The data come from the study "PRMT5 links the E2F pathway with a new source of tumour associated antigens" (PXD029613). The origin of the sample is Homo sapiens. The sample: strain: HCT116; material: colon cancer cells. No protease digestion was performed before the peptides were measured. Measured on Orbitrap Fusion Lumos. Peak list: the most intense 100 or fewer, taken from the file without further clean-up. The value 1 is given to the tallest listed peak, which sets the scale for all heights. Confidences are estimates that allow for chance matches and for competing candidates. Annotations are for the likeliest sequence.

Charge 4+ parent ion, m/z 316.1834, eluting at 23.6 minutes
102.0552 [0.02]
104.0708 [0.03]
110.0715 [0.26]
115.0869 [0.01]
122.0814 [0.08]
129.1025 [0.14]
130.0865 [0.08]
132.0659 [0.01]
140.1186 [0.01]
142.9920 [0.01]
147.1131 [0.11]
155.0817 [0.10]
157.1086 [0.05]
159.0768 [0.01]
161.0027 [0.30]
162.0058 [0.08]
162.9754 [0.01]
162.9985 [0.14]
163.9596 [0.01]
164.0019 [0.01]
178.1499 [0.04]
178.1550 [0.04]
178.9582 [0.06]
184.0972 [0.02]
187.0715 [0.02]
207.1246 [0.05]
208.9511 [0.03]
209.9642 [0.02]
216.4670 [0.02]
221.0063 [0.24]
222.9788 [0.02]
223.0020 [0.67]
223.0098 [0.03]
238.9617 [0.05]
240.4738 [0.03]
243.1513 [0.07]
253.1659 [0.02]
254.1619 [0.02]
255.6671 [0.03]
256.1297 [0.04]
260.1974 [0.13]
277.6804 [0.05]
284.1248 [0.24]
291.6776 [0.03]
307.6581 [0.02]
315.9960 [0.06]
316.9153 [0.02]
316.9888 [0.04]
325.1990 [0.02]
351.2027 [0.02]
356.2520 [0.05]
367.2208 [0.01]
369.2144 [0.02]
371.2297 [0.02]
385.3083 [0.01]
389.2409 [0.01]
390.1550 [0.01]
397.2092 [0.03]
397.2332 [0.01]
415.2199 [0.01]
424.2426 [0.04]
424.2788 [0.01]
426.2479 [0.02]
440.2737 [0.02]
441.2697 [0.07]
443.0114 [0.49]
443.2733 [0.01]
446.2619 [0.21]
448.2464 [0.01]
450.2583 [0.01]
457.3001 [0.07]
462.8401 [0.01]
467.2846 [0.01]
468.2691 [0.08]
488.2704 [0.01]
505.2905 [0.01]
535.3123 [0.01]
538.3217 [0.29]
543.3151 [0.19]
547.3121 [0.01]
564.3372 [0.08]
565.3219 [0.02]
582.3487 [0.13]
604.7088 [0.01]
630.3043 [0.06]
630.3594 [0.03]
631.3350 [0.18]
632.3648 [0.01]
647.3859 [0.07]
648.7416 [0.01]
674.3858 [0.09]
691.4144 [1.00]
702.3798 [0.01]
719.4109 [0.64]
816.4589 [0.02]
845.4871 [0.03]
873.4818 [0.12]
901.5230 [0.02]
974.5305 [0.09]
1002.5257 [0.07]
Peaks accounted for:
147.1131 → y1
260.1974 → y2
389.2409 → y3
446.2619 → y4
543.3151 → y5
157.1086 → b2++
243.1513 → b4++
582.3487 → b5
291.6776 → b5++
719.4109 → b6
240.4738 → b6+++
816.4589 → b7
873.4818 → b8
1002.5257 → b9
129.1025 → y1-H2O
130.0865 → y1-NH3
371.2297 → y3-H2O
367.2208 → b3-NH3
467.2846 → b4-H2O
468.2691 → b4-NH3
564.3372 → b5-H2O
565.3219 → b5-NH3
702.3798 → b6-NH3
351.2027 → b6-H2O++
356.2520 → a3
691.4144 → a6
845.4871 → a8
974.5305 → a9
284.1248 → int. PGE
397.2092 → int. PGEL
426.2479 → int. RATP
102.0552 → imm(E)
110.0715 → imm(H)
Call: RRATPHPGELK [99%]
Chemical formula: C54H92N20O15
Mass error: -0.5 ppm
Intensity explained: 50%
Backbone bonds with an ion: 8 of 10
Protein match: Leucine-rich repeat-containing protein 1 (LRRC1, Q9BTT6)
Neutral mass: 1260.704 Da
Residues the ladder does not order: A3-T4